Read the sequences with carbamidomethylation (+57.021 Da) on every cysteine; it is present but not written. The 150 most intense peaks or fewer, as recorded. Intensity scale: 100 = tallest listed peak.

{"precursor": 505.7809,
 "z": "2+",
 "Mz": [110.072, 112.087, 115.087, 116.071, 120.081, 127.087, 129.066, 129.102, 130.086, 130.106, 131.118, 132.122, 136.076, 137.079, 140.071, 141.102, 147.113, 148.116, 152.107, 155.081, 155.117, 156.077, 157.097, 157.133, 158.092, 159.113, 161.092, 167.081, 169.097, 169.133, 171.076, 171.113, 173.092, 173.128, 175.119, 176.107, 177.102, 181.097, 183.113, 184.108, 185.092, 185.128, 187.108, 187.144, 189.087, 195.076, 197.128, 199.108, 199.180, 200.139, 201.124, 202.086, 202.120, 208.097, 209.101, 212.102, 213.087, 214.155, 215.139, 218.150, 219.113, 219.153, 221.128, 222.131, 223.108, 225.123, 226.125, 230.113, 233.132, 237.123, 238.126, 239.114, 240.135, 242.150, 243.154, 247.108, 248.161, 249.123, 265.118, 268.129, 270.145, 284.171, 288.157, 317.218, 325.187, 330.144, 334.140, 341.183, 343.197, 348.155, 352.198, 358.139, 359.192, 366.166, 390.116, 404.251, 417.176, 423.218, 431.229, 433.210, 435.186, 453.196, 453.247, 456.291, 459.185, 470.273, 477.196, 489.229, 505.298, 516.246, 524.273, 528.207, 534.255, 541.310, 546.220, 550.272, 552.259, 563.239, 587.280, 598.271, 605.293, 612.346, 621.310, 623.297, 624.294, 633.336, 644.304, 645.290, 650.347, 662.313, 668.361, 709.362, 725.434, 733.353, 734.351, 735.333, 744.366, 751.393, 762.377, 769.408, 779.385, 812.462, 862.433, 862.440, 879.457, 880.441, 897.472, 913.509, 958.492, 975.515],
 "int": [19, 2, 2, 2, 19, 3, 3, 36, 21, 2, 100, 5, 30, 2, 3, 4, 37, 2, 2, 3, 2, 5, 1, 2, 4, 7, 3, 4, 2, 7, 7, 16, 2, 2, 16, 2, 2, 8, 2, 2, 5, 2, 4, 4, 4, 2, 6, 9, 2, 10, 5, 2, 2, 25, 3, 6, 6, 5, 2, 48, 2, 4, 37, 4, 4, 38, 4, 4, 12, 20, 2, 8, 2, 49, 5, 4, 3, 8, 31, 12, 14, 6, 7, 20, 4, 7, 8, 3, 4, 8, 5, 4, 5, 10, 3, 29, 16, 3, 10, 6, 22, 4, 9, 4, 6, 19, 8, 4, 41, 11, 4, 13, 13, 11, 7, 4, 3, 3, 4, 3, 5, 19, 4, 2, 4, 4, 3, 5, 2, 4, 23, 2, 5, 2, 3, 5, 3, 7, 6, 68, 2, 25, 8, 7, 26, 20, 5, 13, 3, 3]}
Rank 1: LQTYTSVAK
Estimated confidence: near certain
Runners-up: none close
Bonds covered: 7 of 8; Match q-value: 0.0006; Observed mass: 1009.547 Da
Matched peaks:
y1-18: 129.102
y1-17: 130.086
y1-18 13C: 130.106
immonium Y: 136.076
immonium Y 13C: 137.079
y1: 147.113
y1 13C: 148.116
y2-18: 200.139
y2-17: 201.124
a2: 214.155
y2: 218.150
y2 13C: 219.153
b2-17: 225.123
b2-17 13C: 226.125
b2: 242.150
b2 13C: 243.154
TSV-18 internal: 270.145
TSV internal: 288.157
y3: 317.218
b3-18: 325.187
b3: 343.197
TYT-18 internal: 348.155
TSVA internal: 359.192
TYT internal: 366.166
y4: 404.251
TYTS internal: 453.196
b4-17: 489.229
y6-18: 650.347
y6: 668.361
y7-18: 751.393
y7: 769.408
y8-18: 879.457
y8-17: 880.441
y8: 897.472

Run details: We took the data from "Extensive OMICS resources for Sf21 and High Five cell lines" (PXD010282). Species listed for the study: Spodoptera frugiperda and Trichoplusia ni. Cell pellets lysed by sonication in RapiGest, reduced/alkylated, TCA precipitated, LysC/trypsin digested, HLB desalted, offline high-pH RP fractionation into 10 pooled fractions; nanoLC-MS/MS DDA HCD on Orbitrap Fusion Lumos. Sample conditions: strain: Sf21; material: cells; extract: tryptic peptides, high pH reversed-phase prefractionated; method: MaxQuant Andromeda peak list, HCD FTMS. Proteins were proteolysed with trypsin. These are deconvoluted peaks, so an ion of higher charge, the precursor included, can appear at its 1+ m/z.